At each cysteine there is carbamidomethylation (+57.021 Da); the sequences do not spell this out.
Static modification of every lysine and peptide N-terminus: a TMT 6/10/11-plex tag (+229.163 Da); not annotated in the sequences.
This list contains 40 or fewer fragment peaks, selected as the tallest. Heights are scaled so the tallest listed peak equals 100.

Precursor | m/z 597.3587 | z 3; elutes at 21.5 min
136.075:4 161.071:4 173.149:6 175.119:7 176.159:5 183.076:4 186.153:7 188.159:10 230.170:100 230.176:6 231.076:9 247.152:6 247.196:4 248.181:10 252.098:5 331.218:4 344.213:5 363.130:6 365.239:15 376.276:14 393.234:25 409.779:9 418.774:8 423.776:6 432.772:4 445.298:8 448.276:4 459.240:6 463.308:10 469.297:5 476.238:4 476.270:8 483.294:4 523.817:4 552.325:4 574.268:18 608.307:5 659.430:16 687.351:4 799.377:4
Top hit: NDDLSKPVSK, 99%
Molecular formula: C70[13C]12H139N16[15N]3O24 | Precursor mass error: -0.6 ppm | Matched intensity: 47% | Backbone bonds with an ion: 7 of 9 | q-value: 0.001 | Residues whose order the peaks leave open: S5-K6, P7-V8
Fragment assignments:
m/z 230.170: intact tag
m/z 574.268: b3
m/z 659.430: y4
m/z 376.276: y1
m/z 463.308: y2
m/z 445.298: y2-H2O
m/z 459.240: b2
m/z 344.213: b1
m/z 687.351: b4

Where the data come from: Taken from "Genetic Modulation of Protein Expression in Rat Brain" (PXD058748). The sample was obtained from Rattus norvegicus. The sample: material: whole brain. The proteins underwent trypsin digestion. Mass spectrometer: Orbitrap Fusion. Fragmentation method: HCD.